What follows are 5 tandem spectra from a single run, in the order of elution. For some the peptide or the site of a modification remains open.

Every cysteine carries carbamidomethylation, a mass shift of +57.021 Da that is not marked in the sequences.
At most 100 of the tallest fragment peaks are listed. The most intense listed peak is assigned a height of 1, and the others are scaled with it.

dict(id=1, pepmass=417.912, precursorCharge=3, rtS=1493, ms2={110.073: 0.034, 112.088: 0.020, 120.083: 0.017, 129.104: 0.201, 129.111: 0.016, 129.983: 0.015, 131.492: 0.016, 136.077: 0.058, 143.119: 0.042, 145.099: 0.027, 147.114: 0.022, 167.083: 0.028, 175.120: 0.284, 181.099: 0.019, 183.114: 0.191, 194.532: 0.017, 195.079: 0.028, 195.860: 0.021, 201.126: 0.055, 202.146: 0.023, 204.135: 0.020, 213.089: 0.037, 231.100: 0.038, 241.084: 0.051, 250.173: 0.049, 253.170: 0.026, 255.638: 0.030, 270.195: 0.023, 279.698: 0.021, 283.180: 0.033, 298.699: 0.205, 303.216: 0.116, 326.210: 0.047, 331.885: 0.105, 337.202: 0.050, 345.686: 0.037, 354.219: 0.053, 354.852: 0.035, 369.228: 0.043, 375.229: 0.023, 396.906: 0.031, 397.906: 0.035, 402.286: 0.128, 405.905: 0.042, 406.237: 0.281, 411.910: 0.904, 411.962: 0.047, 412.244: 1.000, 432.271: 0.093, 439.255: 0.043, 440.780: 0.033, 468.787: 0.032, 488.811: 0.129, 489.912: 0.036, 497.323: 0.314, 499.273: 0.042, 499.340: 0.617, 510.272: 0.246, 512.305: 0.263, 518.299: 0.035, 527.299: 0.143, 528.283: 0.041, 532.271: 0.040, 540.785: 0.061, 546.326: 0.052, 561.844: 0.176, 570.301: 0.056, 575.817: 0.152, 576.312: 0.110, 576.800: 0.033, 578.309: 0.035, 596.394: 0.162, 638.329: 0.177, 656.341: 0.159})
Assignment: EELRQPPVKR - confident, 99%
Species: Homo sapiens | Measured neutral mass: 1250.714 Da | Residues the ladder does not order: none
Peak identities:
  175.12 y1
  303.22 y2
  402.29 y3
  499.34 y4
  250.17 y4^2
  596.39 y5
  298.70 y5^2
  440.78 y7^2
  497.32 y8^2
  331.89 y8^3
  561.84 y9^2
  528.28 b4
  656.34 b5
  354.22 y6-NH3^2
  432.27 y7-NH3^2
  488.81 y8-NH3^2
  241.08 b2-H2O
  510.27 b4-H2O
  255.64 b4-H2O^2
  638.33 b5-H2O
  231.10 a2
  411.91 p-H2O^3
  412.24 p-NH3^3
  270.20 int LR
  527.30 int ELRQ
  112.09 R-NH3 immonium

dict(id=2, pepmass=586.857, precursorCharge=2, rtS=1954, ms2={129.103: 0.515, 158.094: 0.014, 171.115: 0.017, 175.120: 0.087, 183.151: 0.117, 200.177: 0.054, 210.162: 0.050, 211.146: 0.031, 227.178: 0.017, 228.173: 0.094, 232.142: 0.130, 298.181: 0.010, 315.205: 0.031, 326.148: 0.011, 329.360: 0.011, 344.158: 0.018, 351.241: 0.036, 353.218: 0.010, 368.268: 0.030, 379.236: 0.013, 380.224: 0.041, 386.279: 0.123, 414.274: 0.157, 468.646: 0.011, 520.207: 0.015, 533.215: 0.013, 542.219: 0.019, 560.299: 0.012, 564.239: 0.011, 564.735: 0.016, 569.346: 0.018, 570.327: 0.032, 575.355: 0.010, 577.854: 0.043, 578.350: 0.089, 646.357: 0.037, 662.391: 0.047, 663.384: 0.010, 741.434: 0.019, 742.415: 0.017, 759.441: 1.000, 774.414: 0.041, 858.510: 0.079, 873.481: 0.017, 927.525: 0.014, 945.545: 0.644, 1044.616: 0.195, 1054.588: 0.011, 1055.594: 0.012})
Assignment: KVSVPSTVISR - confident, 99%
Species: Homo sapiens | Measured neutral mass: 1171.699 Da | Residues the ladder does not order: T7-S10
Peak identities:
  175.12 y1
  575.36 y5
  662.39 y6
  759.44 y7
  380.22 y7^2
  858.51 y8
  945.55 y9
  1044.62 y10
  228.17 b2
  315.21 b3
  414.27 b4
  158.09 y1-NH3
  741.43 y7-H2O
  742.42 y7-NH3
  927.53 y9-H2O
  210.16 b2-H2O
  211.15 b2-NH3
  298.18 b3-NH3
  200.18 a2
  386.28 a4
  577.85 p-H2O^2
  578.35 p-NH3^2

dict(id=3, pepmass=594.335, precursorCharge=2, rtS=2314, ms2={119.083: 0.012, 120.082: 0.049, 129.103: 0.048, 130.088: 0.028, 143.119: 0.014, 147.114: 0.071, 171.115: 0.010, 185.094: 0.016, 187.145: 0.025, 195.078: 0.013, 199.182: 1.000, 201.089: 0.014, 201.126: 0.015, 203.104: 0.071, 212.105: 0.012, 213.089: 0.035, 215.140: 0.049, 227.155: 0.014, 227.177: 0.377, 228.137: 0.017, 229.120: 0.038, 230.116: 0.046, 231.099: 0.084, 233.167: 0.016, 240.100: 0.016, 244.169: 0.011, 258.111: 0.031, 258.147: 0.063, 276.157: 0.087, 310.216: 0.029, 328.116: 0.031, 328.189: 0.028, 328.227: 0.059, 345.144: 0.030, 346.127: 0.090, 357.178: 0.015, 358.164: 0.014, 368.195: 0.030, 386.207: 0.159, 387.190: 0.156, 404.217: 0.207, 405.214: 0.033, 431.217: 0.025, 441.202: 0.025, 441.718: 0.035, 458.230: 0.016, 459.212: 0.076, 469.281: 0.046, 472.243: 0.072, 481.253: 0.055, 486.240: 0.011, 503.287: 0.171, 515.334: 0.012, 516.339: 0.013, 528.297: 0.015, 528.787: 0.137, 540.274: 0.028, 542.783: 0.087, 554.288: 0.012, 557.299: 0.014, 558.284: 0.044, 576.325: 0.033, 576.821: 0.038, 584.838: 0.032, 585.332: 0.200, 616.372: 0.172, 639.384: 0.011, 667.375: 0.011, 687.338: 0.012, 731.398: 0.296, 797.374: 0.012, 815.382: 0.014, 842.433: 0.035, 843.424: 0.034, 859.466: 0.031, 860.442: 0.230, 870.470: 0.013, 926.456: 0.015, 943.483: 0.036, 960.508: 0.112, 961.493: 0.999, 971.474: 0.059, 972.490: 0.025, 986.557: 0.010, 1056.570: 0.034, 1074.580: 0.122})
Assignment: LLTQ[+0.9840]DLVQEK - likely, 80%; LITQ[+0.9840]DLVQEK - unlikely, 15%
Measured neutral mass: 1186.655 Da
Peak identities (first sequence):
  147.11 y1
  276.16 y2
  404.22 y3
  503.29 y4
  616.37 y5
  731.40 y6
  860.44 y7
  961.49 y8
  481.25 y8^2
  1074.58 y9
  227.18 b2
  328.23 b3
  129.10 y1-H2O
  130.09 y1-NH3
  258.15 y2-H2O
  386.21 y3-H2O
  387.19 y3-NH3
  842.43 y7-H2O
  843.42 y7-NH3
  943.48 y8-H2O
  472.24 y8-H2O^2
  1056.57 y9-H2O
  528.79 y9-H2O^2
  310.22 b3-H2O
  554.29 b5-H2O
  667.38 b6-H2O
  199.18 a2
  585.33 p-H2O^2
  187.15 int LT-CO
  201.13 int DL-CO
  203.10 int TQ[+0.9840]-CO
  213.09 int TQ[+0.9840]-H2O
  215.14 int LT
  228.14 int VQ
  229.12 int DL
  230.12 int QE-CO
  231.10 int TQ[+0.9840]
  240.10 int QE-H2O
  258.11 int QE
  328.12 int TQ[+0.9840]D-H2O
  328.19 int DLV
  346.13 int TQ[+0.9840]D
  357.18 int VQE
  358.16 int Q[+0.9840]DL
  459.21 int LTQ[+0.9840]D

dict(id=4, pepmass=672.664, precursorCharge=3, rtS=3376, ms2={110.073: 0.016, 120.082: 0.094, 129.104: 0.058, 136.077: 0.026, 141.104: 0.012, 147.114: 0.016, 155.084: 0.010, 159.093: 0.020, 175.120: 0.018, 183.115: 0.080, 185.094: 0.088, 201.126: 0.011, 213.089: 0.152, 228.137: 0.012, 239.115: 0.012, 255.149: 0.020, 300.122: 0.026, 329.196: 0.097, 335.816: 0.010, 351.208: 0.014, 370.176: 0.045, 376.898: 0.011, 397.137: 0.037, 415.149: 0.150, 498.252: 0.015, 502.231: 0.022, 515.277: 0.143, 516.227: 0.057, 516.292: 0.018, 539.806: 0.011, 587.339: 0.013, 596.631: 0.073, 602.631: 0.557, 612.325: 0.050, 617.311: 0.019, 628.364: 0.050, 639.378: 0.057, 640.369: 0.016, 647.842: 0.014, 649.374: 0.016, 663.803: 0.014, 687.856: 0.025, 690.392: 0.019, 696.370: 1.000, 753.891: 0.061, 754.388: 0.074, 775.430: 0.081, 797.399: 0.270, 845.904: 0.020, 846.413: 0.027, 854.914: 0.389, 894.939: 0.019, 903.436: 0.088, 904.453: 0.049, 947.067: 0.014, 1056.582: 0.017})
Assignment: [-17.0265]-QVPDSDPARYEFLWGPR - confident, 99%
Species: Homo sapiens | Measured neutral mass: 2014.970 Da | Residues the ladder does not order: Q1-V2, R9-E11, G15-P16
Peak identities:
  175.12 y1
  329.20 y3
  515.28 y4
  628.36 y5
  775.43 y6
  612.33 y9^2
  647.84 y10^2
  696.37 y11^2
  753.89 y12^2
  797.40 y13^2
  854.91 y14^2
  903.44 y15^2
  602.63 y15^3
  255.15 y2-NH3
  498.25 y4-NH3
  687.86 y11-NH3^2
  845.90 y14-H2O^2
  183.12 a2
  155.08 int GP
  185.09 int PD-CO
  213.09 int PD
  300.12 int PDS
  415.15 int PDSD
  617.31 int PARYE
  120.08 F immonium
  136.08 Y immonium
  159.09 W immonium
  754.39 y12^2 iso1
  846.41 y14-H2O^2 iso1

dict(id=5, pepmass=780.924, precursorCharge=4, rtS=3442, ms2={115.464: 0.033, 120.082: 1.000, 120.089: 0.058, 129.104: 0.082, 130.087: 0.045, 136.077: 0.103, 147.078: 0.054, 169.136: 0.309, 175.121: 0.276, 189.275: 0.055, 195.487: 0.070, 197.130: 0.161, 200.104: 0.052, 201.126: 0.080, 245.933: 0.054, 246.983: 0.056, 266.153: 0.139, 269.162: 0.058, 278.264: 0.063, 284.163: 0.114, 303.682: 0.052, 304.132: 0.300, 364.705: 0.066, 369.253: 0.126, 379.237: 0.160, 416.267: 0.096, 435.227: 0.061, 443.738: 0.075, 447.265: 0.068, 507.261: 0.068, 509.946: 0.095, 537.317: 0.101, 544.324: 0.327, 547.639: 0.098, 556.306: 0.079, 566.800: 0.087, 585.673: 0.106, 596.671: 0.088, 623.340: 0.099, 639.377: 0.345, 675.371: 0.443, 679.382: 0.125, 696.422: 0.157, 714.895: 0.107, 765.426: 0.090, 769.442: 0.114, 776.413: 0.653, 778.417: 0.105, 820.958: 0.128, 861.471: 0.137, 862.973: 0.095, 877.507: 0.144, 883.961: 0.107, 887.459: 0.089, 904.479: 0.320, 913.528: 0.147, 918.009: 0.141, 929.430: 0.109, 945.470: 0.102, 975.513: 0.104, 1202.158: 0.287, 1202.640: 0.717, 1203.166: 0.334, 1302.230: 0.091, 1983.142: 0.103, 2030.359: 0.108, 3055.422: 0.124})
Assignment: SSFPVSLPLAYPHPHFALLAAQTMQQIR - probable, 90%
Species: Homo sapiens | Measured neutral mass: 3119.667 Da | Residues the ladder does not order: S1-V5, S6-L7, P8-H13, P14-A20, Q26-I27
Peak identities:
  175.12 y1
  416.27 y3
  544.32 y4
  675.37 y5
  776.41 y6
  904.48 y7
  975.51 y8
  862.97 y15^2
  1202.16 y21^2
  1302.23 y23^2
  887.46 y7-NH3
  443.74 y7-H2O^2
  304.13 b3-H2O
  147.08 a2
  266.15 int PVS-H2O
  284.16 int PVS
  369.25 int ALLA
  120.08 F immonium
  136.08 Y immonium

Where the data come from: Species sampled: Homo sapiens. Digestion was done with trypsin. Peptides were fragmented with HCD.